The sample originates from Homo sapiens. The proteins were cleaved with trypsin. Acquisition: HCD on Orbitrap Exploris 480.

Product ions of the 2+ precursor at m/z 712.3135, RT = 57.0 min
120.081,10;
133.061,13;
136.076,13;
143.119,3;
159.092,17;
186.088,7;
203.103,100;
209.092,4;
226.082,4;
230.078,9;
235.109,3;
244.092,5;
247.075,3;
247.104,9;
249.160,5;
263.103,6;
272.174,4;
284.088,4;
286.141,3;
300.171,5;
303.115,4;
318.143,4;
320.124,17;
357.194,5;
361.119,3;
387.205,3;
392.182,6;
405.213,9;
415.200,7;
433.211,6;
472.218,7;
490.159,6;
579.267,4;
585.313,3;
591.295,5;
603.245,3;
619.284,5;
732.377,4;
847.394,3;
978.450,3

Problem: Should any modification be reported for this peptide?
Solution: No modifications to list.

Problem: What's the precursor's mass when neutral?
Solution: 1422.612 Da, obtained as 2 × (m/z − 1.00728).

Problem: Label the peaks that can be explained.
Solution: [(203.103, "y2"), (263.103, "b2"), (320.124, "b3"), (433.211, "b4"), (619.284, "b5"), (732.377, "b6"), (847.394, "b7"), (978.450, "b8"), (415.200, "b4-H2O"), (235.109, "a2"), (405.213, "a4"), (591.295, "a5"), (226.082, "int. NE-H2O"), (244.092, "int. NE"), (247.075, "int. DM"), (272.174, "int. LW-CO"), (286.141, "int. DGL"), (300.171, "int. LW"), (357.194, "int. GLW"), (361.119, "int. DMN"), (472.218, "int. DGLW"), (490.159, "int. DMNE"), (120.081, "imm F"), (159.092, "imm W")]

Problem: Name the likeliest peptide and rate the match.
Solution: FDGLWIDMNEPS
Probability correct: 0.99

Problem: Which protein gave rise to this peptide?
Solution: Sucrase-isomaltase, intestinal (SI, P14410), residues 1388 to 1399 (other genes whose proteins hold it: 1).

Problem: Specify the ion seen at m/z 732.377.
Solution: m/z 732.377 is labelled b6, which refers to the first 6 residues (FDGLWI), charge 1+.

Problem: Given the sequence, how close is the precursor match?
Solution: The mass error is -0.1 ppm, as the calculated m/z is 712.3136.

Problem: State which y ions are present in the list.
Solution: y2.